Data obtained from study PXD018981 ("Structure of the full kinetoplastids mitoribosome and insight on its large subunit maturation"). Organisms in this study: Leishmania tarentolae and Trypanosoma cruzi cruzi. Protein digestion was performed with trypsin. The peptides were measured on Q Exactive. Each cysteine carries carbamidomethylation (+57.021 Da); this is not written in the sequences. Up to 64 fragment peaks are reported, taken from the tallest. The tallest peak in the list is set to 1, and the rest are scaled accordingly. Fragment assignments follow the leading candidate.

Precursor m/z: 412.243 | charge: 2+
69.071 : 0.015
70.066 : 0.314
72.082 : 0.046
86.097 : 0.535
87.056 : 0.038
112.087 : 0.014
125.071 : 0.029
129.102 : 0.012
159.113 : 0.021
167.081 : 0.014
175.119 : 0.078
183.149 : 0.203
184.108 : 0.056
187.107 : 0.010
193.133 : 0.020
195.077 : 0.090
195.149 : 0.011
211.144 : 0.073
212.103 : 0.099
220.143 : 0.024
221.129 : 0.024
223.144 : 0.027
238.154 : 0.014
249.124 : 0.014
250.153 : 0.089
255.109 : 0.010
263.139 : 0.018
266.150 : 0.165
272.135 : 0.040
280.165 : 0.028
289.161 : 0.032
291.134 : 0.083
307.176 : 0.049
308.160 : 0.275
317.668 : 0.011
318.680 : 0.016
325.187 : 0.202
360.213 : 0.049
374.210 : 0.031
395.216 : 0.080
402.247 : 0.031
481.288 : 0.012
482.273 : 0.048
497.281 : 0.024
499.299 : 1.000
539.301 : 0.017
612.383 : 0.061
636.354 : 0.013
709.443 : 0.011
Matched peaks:
m/z 70.066: immonium P
m/z 86.097: immonium L/I
m/z 87.056: a1
m/z 112.087: immonium R-NH3
m/z 175.119: y1
m/z 183.149: internal PI-CO
m/z 184.108: a2
m/z 195.077: b2-NH3
m/z 211.144: internal PI
m/z 212.103: b2
m/z 250.153: y4++
m/z 272.135: y2-NH3
m/z 289.161: y2
m/z 307.176: b3-H2O
m/z 308.160: b3-NH3
m/z 325.187: b3
m/z 402.247: y3
m/z 481.288: y4-H2O
m/z 482.273: y4-NH3
m/z 499.299: y4
m/z 612.383: y5
Proposed sequence: NPIPINR
Est. probability: 0.99
Mods: none | Theoretical neutral mass: 822.4712 Da | Backbone bonds with an ion: 5 of 6 | Measured neutral mass: 822.471 Da | Order not fixed by the main ion series: N1-P2